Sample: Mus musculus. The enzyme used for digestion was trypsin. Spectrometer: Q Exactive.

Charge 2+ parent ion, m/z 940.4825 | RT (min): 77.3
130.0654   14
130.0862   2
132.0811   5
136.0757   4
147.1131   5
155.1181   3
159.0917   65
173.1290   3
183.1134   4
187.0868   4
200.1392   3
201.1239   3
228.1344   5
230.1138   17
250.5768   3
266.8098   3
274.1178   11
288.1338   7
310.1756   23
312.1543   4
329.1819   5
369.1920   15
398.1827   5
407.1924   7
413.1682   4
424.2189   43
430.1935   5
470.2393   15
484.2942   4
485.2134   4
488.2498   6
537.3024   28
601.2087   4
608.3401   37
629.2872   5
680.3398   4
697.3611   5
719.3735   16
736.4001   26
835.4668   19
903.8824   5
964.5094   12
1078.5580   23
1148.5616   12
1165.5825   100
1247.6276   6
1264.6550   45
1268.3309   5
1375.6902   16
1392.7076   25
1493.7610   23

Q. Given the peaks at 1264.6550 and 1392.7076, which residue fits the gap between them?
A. The step is 128.0526; glutamine (Q) has residue mass 128.0586 and matches it.

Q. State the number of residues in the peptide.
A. Residue count: 16.

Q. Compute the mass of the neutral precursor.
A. The neutral mass is 1878.950 Da, from (m/z − 1.00728) × 2.

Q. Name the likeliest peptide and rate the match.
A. {"LSWTQVSNEVQALNYK": "99%"}

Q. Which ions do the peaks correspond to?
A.
- 130.0862: y1-NH3
- 136.0757: imm(Y)
- 147.1131: y1
- 159.0917: imm(W)
- 173.1290: a2
- 183.1134: b2-H2O
- 200.1392: internal QV-CO
- 201.1239: b2
- 228.1344: internal QV
- 230.1138: internal TQ
- 274.1178: internal SW
- 288.1338: internal WT
- 310.1756: y2
- 329.1819: internal TQV
- 369.1920: b3-H2O
- 407.1924: y3-NH3
- 424.2189: y3
- 430.1935: internal VSNE
- 470.2393: b4-H2O
- 488.2498: b4
- 537.3024: y4
- 608.3401: y5
- 697.3611: b6-H2O
- 719.3735: y6-NH3
- 736.4001: y6
- 835.4668: y7
- 964.5094: y8
- 1078.5580: y9
- 1148.5616: y10-NH3
- 1165.5825: y10
- 1247.6276: y11-NH3
- 1264.6550: y11
- 1375.6902: y12-NH3
- 1392.7076: y12
- 1493.7610: y13

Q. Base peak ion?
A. mz=1165.5825; ion=y10; description=the last 10 residues (SNEVQALNYK), charge 1+

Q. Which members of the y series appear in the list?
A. y1, y2, y3, y4, y5, y6, y7, y8, y9, y10, y11, y12 and y13.